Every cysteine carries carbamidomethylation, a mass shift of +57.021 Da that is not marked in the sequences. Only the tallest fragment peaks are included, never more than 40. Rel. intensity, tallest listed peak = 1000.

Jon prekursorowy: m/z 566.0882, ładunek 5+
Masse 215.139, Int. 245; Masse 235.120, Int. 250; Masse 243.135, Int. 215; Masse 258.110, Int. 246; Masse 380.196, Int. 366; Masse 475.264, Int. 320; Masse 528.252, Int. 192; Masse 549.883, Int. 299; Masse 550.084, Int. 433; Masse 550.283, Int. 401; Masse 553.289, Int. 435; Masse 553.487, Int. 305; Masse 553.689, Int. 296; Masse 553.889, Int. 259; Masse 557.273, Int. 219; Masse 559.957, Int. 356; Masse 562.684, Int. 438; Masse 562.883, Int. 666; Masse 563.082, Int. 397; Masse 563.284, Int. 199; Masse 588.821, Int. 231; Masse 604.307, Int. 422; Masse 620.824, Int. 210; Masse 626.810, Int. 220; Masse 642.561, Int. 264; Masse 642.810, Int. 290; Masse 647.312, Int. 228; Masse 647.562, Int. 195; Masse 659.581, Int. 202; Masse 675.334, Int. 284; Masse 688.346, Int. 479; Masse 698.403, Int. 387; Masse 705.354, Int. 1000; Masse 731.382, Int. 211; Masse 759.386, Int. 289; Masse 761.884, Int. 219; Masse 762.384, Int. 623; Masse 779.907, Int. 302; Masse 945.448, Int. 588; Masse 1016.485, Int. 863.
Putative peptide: no peptide assigned
Neutral mass: 2825.405 Da

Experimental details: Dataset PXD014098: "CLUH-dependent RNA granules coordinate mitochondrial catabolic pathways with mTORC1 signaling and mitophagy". The biological source of the sample is Mus musculus. Proteins extracted in 4% SDS, acetone precipitated, reduced/alkylated, LysC/trypsin digested, SDB-RPS StageTip desalted; Easy nLC 1000 with 50 cm C18 column, 240 min gradient, Q Exactive Plus DDA top10 HCD; MaxQuant LFQ. Sample details: material: primary hepatocytes; genotype: liver-specific Cluh knockout. The digesting enzyme was trypsin. Which fragmentation method? HCD.